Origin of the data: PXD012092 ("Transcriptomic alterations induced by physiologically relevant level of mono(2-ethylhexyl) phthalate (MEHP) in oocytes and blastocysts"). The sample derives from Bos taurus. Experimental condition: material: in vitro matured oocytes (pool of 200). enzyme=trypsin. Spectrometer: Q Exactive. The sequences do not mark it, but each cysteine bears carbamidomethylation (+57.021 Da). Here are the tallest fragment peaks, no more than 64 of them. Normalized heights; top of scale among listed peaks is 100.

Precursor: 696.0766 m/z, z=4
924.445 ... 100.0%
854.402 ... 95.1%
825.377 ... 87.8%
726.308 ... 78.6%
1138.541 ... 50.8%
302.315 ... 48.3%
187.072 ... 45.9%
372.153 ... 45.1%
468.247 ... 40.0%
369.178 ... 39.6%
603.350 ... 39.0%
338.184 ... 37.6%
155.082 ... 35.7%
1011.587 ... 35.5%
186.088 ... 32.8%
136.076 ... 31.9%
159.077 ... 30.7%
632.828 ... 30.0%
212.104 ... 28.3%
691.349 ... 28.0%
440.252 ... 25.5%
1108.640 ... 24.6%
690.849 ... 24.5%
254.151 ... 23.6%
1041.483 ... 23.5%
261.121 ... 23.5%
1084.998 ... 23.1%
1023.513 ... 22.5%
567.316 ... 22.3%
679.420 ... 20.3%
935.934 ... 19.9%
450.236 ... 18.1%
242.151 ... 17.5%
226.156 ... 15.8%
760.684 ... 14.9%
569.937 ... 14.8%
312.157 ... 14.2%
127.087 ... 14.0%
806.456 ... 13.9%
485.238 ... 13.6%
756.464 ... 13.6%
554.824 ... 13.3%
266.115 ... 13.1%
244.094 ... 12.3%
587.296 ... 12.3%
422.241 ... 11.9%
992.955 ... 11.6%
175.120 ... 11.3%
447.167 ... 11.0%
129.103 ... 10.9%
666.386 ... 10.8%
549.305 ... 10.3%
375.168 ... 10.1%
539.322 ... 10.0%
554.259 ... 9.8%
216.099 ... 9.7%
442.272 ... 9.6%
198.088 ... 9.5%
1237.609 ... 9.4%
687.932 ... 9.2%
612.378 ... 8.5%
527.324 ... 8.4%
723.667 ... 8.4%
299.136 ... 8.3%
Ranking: {"DAGQIQSPNYPDDYRPSKECVWR": "99%"}
Modified residues: only the fixed ones
Elemental formula: C120H177N35O40S
Intensity explained: 29%
Cleavages seen: 11 of 22
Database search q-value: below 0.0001
From protein: Metalloendopeptidase (TLL2, F1MF35)
Species: Bos taurus
Neutral mass: 2780.277 Da
Residues the ladder does not order: D1-A2, P11-D13, Y14-W22
Fragment assignments: immonium Y = 136.076 | a2 = 159.077 | y1 = 175.120 | b2 = 187.072 | a3 = 216.099 | b3 = 244.094 | internal-SPN = 299.136 | b4 = 372.153 | internal-PNY = 375.168 | b5 = 485.238 | y13^3 = 569.937 | y10^2 = 690.849 | y10^2 iso1 = 691.349 | y17^3 = 723.667 | y13^2 = 854.402 | y14^2 = 935.934 | y15^2 = 992.955 | y16^2 = 1041.483 | y17^2 = 1084.998